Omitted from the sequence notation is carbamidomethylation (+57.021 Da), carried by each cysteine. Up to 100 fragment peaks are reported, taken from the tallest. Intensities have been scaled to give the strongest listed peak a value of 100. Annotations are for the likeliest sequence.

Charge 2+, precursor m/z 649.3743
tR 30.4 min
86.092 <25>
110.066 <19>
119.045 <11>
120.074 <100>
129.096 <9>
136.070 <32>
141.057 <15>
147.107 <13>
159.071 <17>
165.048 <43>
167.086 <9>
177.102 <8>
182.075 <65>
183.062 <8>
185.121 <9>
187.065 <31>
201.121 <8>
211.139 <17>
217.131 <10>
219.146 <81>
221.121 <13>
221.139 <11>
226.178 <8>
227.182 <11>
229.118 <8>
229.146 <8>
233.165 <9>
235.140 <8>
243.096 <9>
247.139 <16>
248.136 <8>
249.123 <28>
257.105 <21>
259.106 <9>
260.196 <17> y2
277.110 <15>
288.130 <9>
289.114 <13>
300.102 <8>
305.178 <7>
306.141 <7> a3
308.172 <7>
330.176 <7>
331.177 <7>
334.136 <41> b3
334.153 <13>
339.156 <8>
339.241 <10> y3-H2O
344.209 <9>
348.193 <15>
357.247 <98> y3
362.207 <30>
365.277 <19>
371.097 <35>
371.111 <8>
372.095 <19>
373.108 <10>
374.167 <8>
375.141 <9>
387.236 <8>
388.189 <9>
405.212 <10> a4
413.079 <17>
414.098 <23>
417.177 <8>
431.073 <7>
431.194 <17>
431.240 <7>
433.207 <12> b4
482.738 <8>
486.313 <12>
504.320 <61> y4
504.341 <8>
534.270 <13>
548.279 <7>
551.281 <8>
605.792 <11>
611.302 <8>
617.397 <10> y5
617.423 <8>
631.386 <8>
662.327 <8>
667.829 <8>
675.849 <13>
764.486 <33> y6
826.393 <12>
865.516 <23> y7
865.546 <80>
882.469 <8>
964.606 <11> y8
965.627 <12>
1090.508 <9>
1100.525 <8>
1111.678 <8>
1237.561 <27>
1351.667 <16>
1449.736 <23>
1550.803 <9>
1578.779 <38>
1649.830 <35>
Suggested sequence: GEFVTFLFPLK
Estimated confidence: secure, 99%
Lower-ranked matches: -
Mods: none; Molecular formula: C66H96N12O15; Mass error: +17.1 ppm; Intensity explained: 19%; Bonds covered: 7 of 10; Source protein: Blue light receptor (WC2_17, A0A922IJ86); Protein positions: 970-980; Taxon: Schistosoma haematobium; Precursor neutral mass: 1296.734 Da; Stretches of unproven order: G1-F3, L10-K11

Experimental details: Origin (species): Schistosoma haematobium. Experimental condition: run type: fraction series; strain: Egyptian strain; extract: OFFGEL fraction, trypsin digest; fraction: 11. Proteins were cut into peptides with trypsin. What were the spectra measured on? TripleTOF 5600.